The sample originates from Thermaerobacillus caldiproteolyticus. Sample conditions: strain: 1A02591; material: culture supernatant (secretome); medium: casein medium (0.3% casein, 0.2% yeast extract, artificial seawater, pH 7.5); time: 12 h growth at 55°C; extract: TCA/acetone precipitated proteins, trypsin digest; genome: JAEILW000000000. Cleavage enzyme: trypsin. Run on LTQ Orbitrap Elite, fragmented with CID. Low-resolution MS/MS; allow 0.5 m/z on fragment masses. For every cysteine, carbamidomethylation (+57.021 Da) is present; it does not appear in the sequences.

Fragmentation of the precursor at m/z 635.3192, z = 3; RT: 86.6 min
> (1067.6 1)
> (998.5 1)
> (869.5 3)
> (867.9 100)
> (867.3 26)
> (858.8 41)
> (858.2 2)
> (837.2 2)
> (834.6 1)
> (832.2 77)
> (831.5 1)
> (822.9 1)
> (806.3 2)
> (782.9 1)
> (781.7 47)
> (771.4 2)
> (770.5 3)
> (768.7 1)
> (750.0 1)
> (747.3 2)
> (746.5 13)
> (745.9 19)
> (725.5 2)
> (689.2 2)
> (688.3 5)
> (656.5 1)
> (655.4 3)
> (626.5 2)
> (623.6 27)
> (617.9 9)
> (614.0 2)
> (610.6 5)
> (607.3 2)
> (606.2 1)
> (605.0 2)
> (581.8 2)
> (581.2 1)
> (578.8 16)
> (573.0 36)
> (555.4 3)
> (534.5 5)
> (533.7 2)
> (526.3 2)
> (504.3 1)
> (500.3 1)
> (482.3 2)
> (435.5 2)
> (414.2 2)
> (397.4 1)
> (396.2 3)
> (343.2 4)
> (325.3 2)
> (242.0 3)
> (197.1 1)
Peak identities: y4 at 526.3, y5 +E at 655.4, y7 +TI at 869.5, y8 +E at 998.5, y11^2+ +DVY at 688.3, y12^2+ +D at 745.9, y13^2+ +A at 781.7, y14^2+ +T at 832.2, y15^2+ +A at 867.3, y15^3+ at 578.8, b3 +GLA at 242.0, b4 +T at 343.2, b5 +A at 414.2, b5-H2O at 396.2, b5-H2O isotope at 397.4, y5 isotope at 656.5
Ranked matches:
1. GLATADDVYETIEHITR | almost certain
Modified residues: none
Chemical formula: C82H130N22O30
Cleavages seen: 9 of 16
From protein: 3-hydroxybutyryl-CoA dehydrogenase (HNR31_001211, A0A7V9Z5M9)
Order not shown by the fragments: G1-L2, D7-Y9, T11-I12, H14-R17